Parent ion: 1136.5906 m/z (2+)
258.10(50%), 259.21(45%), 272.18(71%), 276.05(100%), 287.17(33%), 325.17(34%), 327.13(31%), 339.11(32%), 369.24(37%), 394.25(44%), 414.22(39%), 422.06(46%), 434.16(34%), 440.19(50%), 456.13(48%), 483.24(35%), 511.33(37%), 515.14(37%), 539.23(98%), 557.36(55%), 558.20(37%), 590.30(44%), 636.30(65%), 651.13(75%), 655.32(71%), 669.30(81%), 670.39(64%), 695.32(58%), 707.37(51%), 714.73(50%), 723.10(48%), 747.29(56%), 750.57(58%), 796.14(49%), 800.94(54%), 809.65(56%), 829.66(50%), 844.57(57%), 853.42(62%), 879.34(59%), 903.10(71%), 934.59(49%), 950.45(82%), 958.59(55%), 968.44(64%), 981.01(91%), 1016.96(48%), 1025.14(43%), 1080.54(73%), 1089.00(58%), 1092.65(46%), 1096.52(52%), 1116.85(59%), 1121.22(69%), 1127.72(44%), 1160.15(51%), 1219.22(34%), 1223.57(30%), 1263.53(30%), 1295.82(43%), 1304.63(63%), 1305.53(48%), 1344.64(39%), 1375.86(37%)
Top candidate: AVTIATPATAAPAAVSAATTTSAQE
Confidence: probable, 85%
PTMs: none
Chemical formula: C96H162N26O37
Calculated monoisotopic mass: 2271.1594 Da
Mass error: +3.2 ppm
Share of listed intensity explained: 19%
Backbone bonds with an ion: 7 of 24
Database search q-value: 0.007
Protein's organism: Mus musculus
Measured neutral mass: 2271.167 Da
Specificity: one end was not made by the enzyme
Peak labels: 276.05 is y2, 272.18 is b3, 636.30 is y6, 968.44 is b11, 1304.63 is y14, 879.34 is y9, 557.36 is b6, 707.37 is b8-18, 1305.53 is y14 isotope, 1127.72 is prec-18^2, 434.16 is y4

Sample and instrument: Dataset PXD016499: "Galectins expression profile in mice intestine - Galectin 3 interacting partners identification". This sample is of Mus musculus origin. Recorded for this sample: strain: C57BL/6; material: jejunum enterocytes. Digestion: trypsin. Fragmentation | HCD. Fragment masses are of low resolution, good to about 0.5 m/z.